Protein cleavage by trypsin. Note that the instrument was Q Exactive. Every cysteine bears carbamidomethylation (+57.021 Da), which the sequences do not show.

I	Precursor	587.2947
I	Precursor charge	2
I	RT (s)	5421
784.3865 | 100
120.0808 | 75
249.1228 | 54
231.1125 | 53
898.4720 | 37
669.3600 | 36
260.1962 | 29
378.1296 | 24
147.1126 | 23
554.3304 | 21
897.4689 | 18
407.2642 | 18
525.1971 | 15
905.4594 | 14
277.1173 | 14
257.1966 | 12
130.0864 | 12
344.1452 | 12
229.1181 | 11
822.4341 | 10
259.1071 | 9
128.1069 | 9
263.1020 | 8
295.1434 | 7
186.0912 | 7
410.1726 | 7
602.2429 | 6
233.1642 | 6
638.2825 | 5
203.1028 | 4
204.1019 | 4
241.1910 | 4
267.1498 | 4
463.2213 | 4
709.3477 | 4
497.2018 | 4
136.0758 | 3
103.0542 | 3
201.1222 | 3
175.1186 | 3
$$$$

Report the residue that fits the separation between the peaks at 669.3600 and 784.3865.
The residue matching the gap of 115.0265 is aspartate (D), residue mass 115.0269.

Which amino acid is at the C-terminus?
Lysine, K.

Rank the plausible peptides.
EFLDDFFLK (confident)

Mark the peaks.
147.1126: y1, 260.1962: y2, 407.2642: y3, 554.3304: y4, 669.3600: y5, 784.3865: y6, 897.4689: y7, 277.1173: b2, 130.0864: y1-NH3, 259.1071: b2-H2O, 602.2429: b5-H2O, 249.1228: a2, 201.1222: internal-LD-CO, 229.1181: internal-LD, 263.1020: internal-DF, 267.1498: internal-FF-CO, 295.1434: internal-FF, 344.1452: internal-LDD, 378.1296: internal-DDF, 410.1726: internal-DFF, 525.1971: internal-DDFF, 120.0808: imm. F

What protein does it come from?
Dynein axonemal heavy chain 2 (kl-2, Q5LJP0), residues 1180 to 1188; the same sequence is also encoded elsewhere (other genes: 1).

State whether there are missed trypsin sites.
None present.

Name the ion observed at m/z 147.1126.
The m/z 147.1126 peak is y1, meaning the last residue (K), charge 1+.